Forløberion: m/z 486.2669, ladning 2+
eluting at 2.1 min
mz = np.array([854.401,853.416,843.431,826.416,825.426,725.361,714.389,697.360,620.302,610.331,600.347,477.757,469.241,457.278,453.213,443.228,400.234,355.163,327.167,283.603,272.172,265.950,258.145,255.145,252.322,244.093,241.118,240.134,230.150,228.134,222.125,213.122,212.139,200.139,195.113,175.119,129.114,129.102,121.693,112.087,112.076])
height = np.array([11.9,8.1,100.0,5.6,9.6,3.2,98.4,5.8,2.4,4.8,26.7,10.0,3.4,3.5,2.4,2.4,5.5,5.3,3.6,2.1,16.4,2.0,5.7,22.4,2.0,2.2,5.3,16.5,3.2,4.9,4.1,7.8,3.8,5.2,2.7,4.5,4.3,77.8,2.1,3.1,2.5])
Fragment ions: imm R-NH3 = 112.087; imm R = 129.114; y1 = 175.119; int(NI-CO) = 200.139; int(NI) = 228.134; a2 = 230.150; b2-H2O = 240.134; b2-NH3 = 241.118; int(EN) = 244.093; y2-NH3 = 255.145; b2 = 258.145; y2 = 272.172; b3-NH3 = 355.163; y3 = 400.234; int(NISQ) = 443.228; p-NH3++ = 477.757; y5 = 600.347; y6-NH3 = 697.360; y6 = 714.389; y7-H2O = 825.426; y7 = 843.431
What it could be:
* KENISQPR (almost certain)
Modified residues: none
Chemical formula: C40H70N14O14
Calculated monoisotopic mass: 970.5196 Da
Precursor mass error: -0.4 ppm
Protein match: Pro-epidermal growth factor (EGF, P01133)
Protein positions: 594-601
Peptide ends: one end was not made by the enzyme

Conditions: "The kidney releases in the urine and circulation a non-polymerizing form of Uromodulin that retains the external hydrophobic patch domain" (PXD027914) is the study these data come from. Material from Homo sapiens was analysed. Conditions of this sample: material: urine; method: Orbitrap Exploris 480, FAIMS 3 compensation voltages, 180 min gradient. Digestion was done with trypsin. The peptide ions were fragmented by HCD.